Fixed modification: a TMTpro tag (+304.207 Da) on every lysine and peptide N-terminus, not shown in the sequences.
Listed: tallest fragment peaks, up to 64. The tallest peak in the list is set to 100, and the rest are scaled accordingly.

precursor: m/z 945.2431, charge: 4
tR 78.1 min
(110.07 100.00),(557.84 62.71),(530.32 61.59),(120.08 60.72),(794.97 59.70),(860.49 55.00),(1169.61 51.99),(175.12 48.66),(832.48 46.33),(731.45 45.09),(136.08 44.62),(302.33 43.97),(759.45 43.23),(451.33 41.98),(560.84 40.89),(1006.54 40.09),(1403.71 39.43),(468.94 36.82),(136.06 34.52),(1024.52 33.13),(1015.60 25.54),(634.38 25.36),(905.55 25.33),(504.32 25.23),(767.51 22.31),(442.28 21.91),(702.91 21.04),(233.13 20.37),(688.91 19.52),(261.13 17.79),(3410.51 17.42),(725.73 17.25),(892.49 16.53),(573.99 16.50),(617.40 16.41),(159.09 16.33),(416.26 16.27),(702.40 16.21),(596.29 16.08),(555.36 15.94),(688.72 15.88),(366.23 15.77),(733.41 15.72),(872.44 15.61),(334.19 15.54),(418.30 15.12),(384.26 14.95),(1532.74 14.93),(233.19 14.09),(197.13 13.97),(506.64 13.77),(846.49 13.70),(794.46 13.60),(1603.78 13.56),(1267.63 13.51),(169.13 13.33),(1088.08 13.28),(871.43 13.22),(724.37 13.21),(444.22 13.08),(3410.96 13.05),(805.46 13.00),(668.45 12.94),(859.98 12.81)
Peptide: GNKPDFHLAMPTEQAESFYNSFLEQLR, 0.99
PTMs: only the fixed ones
Formula: C158[13C]14H259N39[15N]4O50S
Calculated monoisotopic mass: 3776.9118 Da
Matched intensity: 50%
Cleavages seen: 15 of 26
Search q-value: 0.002
Protein: D-aminoacyl-tRNA deacylase 1 (Dtd1, Q9DD18)
Observed mass: 3776.943 Da
Ion assignments:
(110.07 100.00) <imm. H>,(557.84 62.71) <?>,(530.32 61.59) <b9³⁺>,(120.08 60.72) <imm. F>,(794.97 59.70) <b9²⁺>,(860.49 55.00) <b10²⁺>,(1169.61 51.99) <y9>,(175.12 48.66) <y1>,(832.48 46.33) <?>,(731.45 45.09) <?>,(136.08 44.62) <imm. Y>,(302.33 43.97) <?>,(759.45 43.23) <b8²⁺>,(451.33 41.98) <?>,(560.84 40.89) <b5²⁺>,(1006.54 40.09) <y8>,(1403.71 39.43) <y11>,(468.94 36.82) <b7³⁺>,(136.06 34.52) <?>,(1024.52 33.13) <?>,(1015.60 25.54) <?>,(634.38 25.36) <b6²⁺>,(905.55 25.33) <?>,(504.32 25.23) <?>,(767.51 22.31) <?>,(442.28 21.91) <?>,(702.91 21.04) <b7²⁺>,(233.13 20.37) <?>,(688.91 19.52) <?>,(261.13 17.79) <?>,(3410.51 17.42) <?>,(725.73 17.25) <b14³⁺>,(892.49 16.53) <y7>,(573.99 16.50) <b10³⁺>,(617.40 16.41) <?>,(159.09 16.33) <?>,(416.26 16.27) <y3>,(702.40 16.21) <?>,(596.29 16.08) <?>,(555.36 15.94) <?>,(688.72 15.88) <?>,(366.23 15.77) <?>,(733.41 15.72) <?>,(872.44 15.61) <?>,(334.19 15.54) <?>,(418.30 15.12) <?>,(384.26 14.95) <?>,(1532.74 14.93) <y12>,(233.19 14.09) <?>,(197.13 13.97) <?>,(506.64 13.77) <b8³⁺>,(846.49 13.70) <?>,(794.46 13.60) <?>,(1603.78 13.56) <y13>,(1267.63 13.51) <?>,(169.13 13.33) <?>,(1088.08 13.28) <b14²⁺>,(871.43 13.22) <?>,(724.37 13.21) <?>,(444.22 13.08) <?>,(3410.96 13.05) <?>,(805.46 13.00) <y6>,(668.45 12.94) <?>,(859.98 12.81) <?>

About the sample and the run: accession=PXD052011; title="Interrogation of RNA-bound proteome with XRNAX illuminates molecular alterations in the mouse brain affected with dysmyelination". Species: Mus musculus. Experimental condition: material: whole brain. Digestion of the proteins employed trypsin. Note that the data were acquired on Q Exactive HF-X with HCD fragmentation.